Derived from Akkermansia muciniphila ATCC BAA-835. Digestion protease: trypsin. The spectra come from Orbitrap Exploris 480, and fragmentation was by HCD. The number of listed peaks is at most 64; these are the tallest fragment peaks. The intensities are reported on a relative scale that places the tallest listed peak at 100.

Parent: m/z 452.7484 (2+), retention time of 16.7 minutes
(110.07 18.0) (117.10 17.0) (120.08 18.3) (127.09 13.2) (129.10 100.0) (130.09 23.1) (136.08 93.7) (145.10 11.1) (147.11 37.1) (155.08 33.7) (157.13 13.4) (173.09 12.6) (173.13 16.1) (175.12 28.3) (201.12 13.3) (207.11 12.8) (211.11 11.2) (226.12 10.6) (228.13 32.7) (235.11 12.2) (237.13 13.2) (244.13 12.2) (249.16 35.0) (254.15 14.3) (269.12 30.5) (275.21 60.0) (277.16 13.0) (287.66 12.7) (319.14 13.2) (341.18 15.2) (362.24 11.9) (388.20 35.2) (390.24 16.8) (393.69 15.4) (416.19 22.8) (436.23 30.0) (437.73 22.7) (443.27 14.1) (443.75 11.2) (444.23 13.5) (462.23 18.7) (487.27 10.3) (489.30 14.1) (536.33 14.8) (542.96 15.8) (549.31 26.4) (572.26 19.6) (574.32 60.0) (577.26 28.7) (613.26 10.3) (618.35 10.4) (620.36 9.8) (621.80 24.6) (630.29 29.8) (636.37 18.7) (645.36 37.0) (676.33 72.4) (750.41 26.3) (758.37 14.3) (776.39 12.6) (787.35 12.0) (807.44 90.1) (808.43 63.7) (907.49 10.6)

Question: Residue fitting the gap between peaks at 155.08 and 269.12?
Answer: Gap: 114.04 | Match: asparagine (N) | Residue mass: 114.04

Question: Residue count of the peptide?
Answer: 8 residues long.

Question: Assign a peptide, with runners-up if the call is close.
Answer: PGNFVDKK (prob. 99%)

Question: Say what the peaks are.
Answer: 120.08 = imm F, 127.09 = a(2), 129.10 = y(1)-18, 130.09 = y(1)-17, 147.11 = y(1), 155.08 = b(2), 269.12 = b(3), 275.21 = y(2), 319.14 = int(GNF), 388.20 = a(4), 390.24 = y(3), 416.19 = b(4), 443.75 = precursor-18^2, 444.23 = precursor-17^2, 489.30 = y(4), 613.26 = b(6)-17, 630.29 = b(6), 636.37 = y(5), 750.41 = y(6), 807.44 = y(7)